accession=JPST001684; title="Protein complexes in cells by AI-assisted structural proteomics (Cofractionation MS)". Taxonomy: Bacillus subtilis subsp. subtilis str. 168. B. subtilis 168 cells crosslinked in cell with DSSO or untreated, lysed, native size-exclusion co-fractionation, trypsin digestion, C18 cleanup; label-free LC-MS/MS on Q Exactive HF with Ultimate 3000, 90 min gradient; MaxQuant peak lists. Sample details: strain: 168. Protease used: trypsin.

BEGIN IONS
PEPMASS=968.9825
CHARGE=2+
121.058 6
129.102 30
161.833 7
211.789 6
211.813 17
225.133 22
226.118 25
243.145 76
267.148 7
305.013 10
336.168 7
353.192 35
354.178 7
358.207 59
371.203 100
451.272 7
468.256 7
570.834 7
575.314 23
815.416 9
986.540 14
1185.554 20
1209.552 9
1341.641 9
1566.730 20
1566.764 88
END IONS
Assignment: NKQPQGVNQQSAGNQPNK [highly likely, 90%]
Modifications: none
Error: -0.3 ppm
Intensity explained: 76%
Cleavages seen: 6 of 17
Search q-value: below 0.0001
Protein match: Translation initiation factor IF-2 (infB, P17889)
Location: 68-85
Neutral mass: 1935.950 Da
Order not fixed by the main ion series: N1-K2, G6-V7, N8-Q15, P16-K18
Annotation: y1-H2O 129.102 | b2-H2O 225.133 | b2-NH3 226.118 | b2 243.145 | b3-H2O 353.192 | b3-NH3 354.178 | y3 358.207 | b3 371.203 | b4 468.256 | y11 1185.554 | y13 1341.641 | y15 1566.764